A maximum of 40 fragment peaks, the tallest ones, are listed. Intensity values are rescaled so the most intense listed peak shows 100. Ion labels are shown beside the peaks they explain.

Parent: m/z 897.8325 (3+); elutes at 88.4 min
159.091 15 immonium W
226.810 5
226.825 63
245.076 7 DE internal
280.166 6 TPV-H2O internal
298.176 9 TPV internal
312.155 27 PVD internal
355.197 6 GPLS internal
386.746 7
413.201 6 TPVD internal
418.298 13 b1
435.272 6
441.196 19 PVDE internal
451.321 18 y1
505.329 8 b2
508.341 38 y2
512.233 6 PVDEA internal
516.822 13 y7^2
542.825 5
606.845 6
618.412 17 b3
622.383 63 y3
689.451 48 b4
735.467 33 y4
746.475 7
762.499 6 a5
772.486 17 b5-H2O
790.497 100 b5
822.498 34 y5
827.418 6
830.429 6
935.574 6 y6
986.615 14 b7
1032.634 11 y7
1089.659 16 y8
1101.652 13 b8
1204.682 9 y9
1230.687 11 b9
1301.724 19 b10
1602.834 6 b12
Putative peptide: (tmtpro)-LSLATPVDEAWDGPLSLNGK(tmtpro), confident, 99%
Bonds covered: 18 of 19
Order not shown by the fragments: P6-V7

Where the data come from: The protease used was trypsin. The experiment used Orbitrap Fusion Lumos as its mass spectrometer.